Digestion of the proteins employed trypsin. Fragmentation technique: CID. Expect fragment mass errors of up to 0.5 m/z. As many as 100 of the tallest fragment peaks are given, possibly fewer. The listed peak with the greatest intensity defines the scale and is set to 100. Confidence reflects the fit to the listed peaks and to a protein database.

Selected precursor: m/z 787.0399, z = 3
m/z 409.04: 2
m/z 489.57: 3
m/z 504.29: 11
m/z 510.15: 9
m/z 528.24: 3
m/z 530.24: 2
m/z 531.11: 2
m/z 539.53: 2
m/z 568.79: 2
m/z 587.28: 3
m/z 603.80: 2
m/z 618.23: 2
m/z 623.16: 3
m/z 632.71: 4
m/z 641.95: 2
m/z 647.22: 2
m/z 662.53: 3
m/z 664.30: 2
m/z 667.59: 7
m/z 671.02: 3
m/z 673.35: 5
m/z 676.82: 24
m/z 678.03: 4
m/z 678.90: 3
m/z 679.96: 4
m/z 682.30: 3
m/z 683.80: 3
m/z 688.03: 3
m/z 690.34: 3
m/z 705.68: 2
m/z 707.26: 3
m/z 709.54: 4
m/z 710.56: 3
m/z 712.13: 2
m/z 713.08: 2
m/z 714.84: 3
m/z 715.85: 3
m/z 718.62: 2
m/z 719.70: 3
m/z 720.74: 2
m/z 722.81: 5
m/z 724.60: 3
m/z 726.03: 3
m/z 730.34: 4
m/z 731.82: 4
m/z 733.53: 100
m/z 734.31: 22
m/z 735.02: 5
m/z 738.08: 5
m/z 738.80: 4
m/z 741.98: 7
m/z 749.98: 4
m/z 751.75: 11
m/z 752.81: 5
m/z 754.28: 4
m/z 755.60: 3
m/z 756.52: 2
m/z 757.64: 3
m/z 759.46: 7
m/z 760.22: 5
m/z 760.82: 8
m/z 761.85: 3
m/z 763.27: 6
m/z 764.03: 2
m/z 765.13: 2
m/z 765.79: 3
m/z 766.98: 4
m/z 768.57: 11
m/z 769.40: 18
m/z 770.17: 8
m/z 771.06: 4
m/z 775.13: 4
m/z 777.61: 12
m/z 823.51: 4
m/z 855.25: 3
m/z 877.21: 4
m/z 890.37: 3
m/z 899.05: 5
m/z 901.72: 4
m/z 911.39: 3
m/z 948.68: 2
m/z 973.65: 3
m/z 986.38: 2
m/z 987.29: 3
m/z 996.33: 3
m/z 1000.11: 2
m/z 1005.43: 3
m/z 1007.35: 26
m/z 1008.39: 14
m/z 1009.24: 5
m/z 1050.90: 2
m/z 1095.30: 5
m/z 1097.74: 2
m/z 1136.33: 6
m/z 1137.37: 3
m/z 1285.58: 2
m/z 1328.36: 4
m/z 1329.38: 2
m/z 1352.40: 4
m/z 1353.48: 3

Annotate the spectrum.
y9 (1007.35), b13(2+) (676.82), y9 isotope (1008.39), y9(2+) (504.29), y10 (1136.33), b11 (1095.30), b13 (1352.40), b13 isotope (1353.48), y10 isotope (1137.37), b10 (996.33), b7 (647.22)

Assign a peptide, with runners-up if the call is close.
KDGSCGVSYVVQEPGDYEVSIK, probability 99%

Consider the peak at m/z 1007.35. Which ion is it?
That's y9 at m/z 1007.35, in other words the last 9 residues (PGDYEVSIK), charge 1+.

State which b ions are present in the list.
b7, b10, b11 and b13.

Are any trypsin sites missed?
The missed-cleavage count is 1, with no cut after K1.

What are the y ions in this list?
y9 and y10.